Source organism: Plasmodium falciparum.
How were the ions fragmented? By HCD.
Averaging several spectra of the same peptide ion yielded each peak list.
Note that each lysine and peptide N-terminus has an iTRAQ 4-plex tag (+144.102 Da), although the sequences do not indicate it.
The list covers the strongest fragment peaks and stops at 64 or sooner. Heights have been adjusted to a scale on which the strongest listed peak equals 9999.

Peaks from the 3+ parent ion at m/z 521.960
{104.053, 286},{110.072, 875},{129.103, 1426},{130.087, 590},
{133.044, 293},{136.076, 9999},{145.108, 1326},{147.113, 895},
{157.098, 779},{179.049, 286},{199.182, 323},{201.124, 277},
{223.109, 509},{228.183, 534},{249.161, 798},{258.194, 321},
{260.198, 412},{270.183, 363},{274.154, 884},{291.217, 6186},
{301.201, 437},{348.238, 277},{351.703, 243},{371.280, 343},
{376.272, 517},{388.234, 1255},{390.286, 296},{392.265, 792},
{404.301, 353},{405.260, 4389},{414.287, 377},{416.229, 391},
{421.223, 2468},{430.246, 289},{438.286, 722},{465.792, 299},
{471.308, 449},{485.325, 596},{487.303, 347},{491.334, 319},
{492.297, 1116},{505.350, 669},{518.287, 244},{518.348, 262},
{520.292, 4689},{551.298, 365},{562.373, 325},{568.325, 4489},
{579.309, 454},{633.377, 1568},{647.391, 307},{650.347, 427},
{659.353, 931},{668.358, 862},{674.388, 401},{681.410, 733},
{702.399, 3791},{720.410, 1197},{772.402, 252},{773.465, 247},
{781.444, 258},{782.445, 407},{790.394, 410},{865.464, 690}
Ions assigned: 136.08: immonium Y; 145.11: whole tag; 201.12: int(IS); 274.15: b1; 291.22: y1; 388.23: y2-NH3; 405.26: y2; 421.22: b2; 492.30: a3; 520.29: b3; 551.30: y3-NH3; 568.33: y3; 633.38: b4; 681.41: y4; 702.40: b5-H2O; 720.41: b5; 782.45: precursor++; 865.46: b6-H2O
Candidate: EFVISYLYNK
Confidence in the match: 0.99
Next best: none in contention
Chemical formula: C70[13C]6H114N14[15N]2O19